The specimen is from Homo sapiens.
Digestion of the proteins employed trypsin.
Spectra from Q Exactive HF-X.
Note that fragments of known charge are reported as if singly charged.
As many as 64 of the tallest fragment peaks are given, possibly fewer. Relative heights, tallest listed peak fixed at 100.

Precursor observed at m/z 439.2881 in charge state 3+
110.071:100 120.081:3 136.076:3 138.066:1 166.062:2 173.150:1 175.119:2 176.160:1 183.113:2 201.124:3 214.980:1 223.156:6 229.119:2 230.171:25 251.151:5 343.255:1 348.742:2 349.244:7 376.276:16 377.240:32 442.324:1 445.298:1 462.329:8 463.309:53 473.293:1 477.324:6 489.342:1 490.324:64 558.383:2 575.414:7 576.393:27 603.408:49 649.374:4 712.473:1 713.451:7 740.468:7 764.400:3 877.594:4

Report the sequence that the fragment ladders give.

The 3+ precursor at m/z 439.2881 corresponds to a neutral mass of 1314.842 Da.

y series | from C-terminus | start H2O + H+ (19.018):
y1 376.276: +357.258 = K(+229.16)
y2 463.309: +87.033 = S
y3 576.393: +113.084 = L/I
y4 713.451: +137.058 = H
Delta mass, final y ion to intact peptide (MH+): 602.40 = a gap of unknown composition

b series, read from the N-terminus, starting from a proton (1.007):
b1 377.240: +376.233 = F with the terminal +229.16
b2 490.324: +113.084 = L/I
b3 603.408: +113.084 = L/I
b4 740.468: +137.060 = H
From the last b ion up to MH+ less water: 557.37 = a gap of unknown composition

Match = (tmt)-FLIHLSK(tmt), mass (calc.) = 1314.843 Da. These steps cannot tell L from I.

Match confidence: confident, 99%
What each peak is: 110.07 imm. H, 490.32 b(2), 463.31 y(2), 603.41 b(3), 377.24 b(1), 576.39 y(3), 230.17 intact tag, 376.28 y(1), 462.33 a(2), 575.41 a(3), 740.47 b(4), 713.45 y(4), 349.24 a(1), 223.16 y(2)-H2O 2+, 251.15 int(IH), 201.12 int(LS), 120.08 imm. F, 183.11 int(LS-H2O), 558.38 y(3)-H2O, 445.30 y(2)-H2O, 712.47 a(4)